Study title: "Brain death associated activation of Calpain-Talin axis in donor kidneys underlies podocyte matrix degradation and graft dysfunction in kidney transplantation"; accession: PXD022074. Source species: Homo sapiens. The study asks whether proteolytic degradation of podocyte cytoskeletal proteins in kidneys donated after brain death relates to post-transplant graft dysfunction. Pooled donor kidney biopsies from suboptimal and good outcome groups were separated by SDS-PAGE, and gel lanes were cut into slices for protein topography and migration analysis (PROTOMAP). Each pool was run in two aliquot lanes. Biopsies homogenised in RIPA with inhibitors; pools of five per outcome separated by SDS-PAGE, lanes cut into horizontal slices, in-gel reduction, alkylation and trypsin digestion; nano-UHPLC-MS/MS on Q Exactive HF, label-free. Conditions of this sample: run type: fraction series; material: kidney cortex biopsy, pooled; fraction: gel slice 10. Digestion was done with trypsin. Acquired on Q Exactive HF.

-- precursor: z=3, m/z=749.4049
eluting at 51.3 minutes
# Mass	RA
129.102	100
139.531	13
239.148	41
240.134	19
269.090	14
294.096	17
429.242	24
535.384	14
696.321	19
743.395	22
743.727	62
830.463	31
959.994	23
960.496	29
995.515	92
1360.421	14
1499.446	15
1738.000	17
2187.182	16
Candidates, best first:
- QKASGDSARPVLLQVAESAYR (confidence 60%)
- another sequence or form (confidence 40%)
Neutral mass: 2245.193 Da
Matched peaks:
  995.515 y19^2
  743.727 prec-17^3
  239.148 b2-18
  830.463 y15^2
  960.496 y18^2 iso1
  959.994 y18^2
  743.395 prec-18^3
  240.134 b2-17
  696.321 y6